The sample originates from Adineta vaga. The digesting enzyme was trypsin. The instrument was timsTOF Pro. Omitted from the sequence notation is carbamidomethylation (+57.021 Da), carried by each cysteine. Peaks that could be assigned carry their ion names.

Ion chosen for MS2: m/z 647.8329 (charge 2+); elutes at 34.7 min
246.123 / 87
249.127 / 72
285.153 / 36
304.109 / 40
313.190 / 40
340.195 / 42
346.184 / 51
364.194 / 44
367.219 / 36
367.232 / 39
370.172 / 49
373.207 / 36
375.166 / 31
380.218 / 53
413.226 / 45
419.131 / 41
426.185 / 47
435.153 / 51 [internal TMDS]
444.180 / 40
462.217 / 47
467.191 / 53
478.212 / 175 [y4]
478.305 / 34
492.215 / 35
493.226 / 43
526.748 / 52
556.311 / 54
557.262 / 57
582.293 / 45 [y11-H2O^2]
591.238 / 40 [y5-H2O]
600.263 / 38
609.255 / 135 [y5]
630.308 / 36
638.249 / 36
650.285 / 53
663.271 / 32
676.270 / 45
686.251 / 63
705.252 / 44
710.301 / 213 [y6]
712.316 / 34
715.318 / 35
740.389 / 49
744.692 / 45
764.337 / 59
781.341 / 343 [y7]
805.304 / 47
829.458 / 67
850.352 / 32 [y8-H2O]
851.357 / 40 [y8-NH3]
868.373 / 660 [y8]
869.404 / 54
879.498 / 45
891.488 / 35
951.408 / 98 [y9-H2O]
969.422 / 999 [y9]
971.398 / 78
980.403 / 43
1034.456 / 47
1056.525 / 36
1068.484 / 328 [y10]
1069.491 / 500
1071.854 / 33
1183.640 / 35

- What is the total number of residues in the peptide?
  12 amino acid residues.

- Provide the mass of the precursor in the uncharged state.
  1293.651 Da = 2 × (m/z − 1.00728).

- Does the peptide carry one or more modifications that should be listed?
  No, none to report.

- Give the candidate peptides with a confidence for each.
  LIVTSATMDSEK (confidence 99%)

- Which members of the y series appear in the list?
  y4, y5, y6, y7, y8, y9 and y10.

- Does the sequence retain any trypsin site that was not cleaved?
  None present.

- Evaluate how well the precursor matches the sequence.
  The mass error is +2.0 ppm, as the calculated m/z is 647.8316.

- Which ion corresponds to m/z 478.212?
  The peak at m/z 478.212 comes from y4, that is, the last 4 residues (DSEK), charge 1+.